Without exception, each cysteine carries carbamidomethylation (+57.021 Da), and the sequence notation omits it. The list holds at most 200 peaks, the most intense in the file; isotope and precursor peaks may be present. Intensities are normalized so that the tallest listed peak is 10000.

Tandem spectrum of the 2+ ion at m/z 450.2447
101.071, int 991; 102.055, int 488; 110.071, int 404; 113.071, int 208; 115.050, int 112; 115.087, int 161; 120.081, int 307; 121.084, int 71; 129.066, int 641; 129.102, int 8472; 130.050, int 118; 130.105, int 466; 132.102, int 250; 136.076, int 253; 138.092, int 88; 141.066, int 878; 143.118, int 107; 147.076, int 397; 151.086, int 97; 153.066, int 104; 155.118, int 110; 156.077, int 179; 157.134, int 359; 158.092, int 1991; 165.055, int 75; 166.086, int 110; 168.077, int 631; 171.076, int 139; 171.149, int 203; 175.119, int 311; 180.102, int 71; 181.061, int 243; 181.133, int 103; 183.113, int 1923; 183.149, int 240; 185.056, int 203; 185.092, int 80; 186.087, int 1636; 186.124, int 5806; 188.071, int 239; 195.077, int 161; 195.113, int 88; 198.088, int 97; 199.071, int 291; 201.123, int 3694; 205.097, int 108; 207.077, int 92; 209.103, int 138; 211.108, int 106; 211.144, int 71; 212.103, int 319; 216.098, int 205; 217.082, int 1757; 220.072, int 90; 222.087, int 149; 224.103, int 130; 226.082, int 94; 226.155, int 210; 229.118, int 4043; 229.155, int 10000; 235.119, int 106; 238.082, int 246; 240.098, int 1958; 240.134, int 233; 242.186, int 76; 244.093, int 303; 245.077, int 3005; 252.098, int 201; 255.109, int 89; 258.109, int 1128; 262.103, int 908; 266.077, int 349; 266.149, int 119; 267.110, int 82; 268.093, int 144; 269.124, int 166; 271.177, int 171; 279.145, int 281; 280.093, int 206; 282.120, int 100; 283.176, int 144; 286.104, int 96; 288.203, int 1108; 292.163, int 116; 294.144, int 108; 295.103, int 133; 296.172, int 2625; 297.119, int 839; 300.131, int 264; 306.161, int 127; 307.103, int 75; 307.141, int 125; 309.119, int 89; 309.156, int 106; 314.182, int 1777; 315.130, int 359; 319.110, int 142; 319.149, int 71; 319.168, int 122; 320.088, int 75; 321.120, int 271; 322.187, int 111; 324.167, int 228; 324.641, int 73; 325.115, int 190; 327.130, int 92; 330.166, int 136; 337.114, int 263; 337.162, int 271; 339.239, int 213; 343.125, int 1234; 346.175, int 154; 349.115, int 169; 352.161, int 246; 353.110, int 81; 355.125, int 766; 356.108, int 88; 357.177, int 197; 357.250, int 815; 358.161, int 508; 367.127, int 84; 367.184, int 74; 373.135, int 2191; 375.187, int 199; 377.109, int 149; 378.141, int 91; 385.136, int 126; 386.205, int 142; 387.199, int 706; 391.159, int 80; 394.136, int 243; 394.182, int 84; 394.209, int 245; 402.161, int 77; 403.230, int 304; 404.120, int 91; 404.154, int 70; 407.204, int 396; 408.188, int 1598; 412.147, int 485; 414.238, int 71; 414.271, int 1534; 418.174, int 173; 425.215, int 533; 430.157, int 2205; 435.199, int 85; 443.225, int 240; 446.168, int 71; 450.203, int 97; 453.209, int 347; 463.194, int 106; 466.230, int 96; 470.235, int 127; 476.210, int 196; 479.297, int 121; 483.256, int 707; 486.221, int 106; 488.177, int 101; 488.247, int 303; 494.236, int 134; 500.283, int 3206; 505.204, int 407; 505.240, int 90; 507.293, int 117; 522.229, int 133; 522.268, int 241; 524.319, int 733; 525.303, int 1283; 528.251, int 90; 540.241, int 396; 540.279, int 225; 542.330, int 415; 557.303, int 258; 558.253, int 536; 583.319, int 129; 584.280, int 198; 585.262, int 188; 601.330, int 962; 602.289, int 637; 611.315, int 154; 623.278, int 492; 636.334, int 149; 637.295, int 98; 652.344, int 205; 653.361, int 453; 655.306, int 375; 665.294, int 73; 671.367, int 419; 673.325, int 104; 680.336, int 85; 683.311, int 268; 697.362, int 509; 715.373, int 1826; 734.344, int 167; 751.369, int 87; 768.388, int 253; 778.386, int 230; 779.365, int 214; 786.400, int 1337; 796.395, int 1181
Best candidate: IDEQGKPL
Estimated probability: 99%
Modified residues: none; Elemental formula: C39H66N10O14; Bonds covered: 7 of 7; Protein match: Alanine--glyoxylate aminotransferase 2, mitochondrial (CELE_T09B4.8, O02158); Residues: 380-387; Organism: Caenorhabditis elegans; Order not fixed by the main ion series: none
Assignments:
132.102  y1
229.155  y2
357.250  y3
414.271  y4
542.330  y5
671.367  y6
786.400  y7
229.118  b2
358.161  b3
486.221  b4
768.388  b7
211.144  y2-H2O
339.239  y3-H2O
525.303  y5-NH3
653.361  y6-H2O
211.108  b2-H2O
751.369  b7-NH3
201.123  a2
330.166  a3
283.176  int GKP
297.119  int EQG-H2O
314.182  int QGK
315.130  int EQG
355.125  int DEQ-H2O
373.135  int DEQ
430.157  int DEQG
443.225  int EQGK
101.071  imm. Q
102.055  imm. E

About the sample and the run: The biological source of the sample is Caenorhabditis elegans. Digested with chymotrypsin.